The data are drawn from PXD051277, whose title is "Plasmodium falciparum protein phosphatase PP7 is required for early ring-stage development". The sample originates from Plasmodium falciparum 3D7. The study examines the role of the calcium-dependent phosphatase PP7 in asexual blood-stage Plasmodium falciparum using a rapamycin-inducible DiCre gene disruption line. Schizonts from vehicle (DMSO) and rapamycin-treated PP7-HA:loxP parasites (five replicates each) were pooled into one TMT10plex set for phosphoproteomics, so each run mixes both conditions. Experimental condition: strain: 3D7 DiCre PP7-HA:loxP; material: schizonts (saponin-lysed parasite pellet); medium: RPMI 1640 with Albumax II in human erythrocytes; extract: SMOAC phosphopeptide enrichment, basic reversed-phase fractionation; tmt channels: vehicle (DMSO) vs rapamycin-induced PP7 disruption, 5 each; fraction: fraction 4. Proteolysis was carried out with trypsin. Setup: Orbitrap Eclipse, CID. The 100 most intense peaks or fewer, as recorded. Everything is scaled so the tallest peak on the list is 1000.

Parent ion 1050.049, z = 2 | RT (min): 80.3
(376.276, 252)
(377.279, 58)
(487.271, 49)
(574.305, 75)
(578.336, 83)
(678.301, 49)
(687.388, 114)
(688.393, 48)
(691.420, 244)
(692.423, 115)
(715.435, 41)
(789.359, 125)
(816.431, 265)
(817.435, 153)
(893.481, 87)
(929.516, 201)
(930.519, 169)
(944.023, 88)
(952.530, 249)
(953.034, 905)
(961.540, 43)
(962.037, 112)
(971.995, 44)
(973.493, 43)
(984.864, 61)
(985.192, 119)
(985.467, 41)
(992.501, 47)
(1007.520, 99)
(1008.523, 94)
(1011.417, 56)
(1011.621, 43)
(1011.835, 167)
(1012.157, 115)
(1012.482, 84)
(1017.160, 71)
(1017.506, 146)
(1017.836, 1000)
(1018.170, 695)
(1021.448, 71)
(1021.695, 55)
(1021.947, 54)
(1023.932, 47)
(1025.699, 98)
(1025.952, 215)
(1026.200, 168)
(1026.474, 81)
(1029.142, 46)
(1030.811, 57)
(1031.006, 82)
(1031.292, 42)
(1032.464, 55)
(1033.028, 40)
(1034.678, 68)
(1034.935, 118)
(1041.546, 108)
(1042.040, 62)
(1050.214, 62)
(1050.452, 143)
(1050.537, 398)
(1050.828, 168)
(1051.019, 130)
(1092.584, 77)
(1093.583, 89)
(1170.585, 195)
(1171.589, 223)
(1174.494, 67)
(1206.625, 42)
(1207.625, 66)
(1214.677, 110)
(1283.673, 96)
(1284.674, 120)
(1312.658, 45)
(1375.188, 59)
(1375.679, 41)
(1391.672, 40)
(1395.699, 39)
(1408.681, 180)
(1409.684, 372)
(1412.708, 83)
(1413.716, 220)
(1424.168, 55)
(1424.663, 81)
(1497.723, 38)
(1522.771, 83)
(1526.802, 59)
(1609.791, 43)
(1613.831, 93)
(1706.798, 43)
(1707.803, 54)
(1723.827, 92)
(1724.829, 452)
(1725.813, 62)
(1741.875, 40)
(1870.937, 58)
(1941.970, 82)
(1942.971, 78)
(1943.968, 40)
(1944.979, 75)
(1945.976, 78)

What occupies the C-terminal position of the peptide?
K, that is, lysine.

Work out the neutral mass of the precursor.
2098.083 Da, the result of (m/z minus 1.00728) times 2.

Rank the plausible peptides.
(+229.16)-EQSIEIYNSDISDK(+229.16)
Assignment confidence: firm
Other contenders: none close

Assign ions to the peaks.
816.431 b5, 376.276 y1, 691.420 y4, 1171.589 y8 13C, 929.516 b6, 1170.585 y8, 1408.681 b10, 930.519 b6 13C, 817.435 b5 13C, 1284.674 y9 13C, 692.423 y4 13C, 687.388 b4, 1041.546 precursor-NH3^2+, 1007.520 y7, 1283.673 y9, 1008.523 y7 13C, 1723.827 b13, 1093.583 b7 13C, 893.481 y6, 1412.708 y10, 578.336 y3, 1092.584 b7, 574.305 b3, 1042.040 precursor-NH3^2+ 13C, 377.279 y1 13C, 1707.803 b13-NH3 13C, 487.271 b2, 688.393 b4 13C, 1706.798 b13-NH3, 1206.625 b8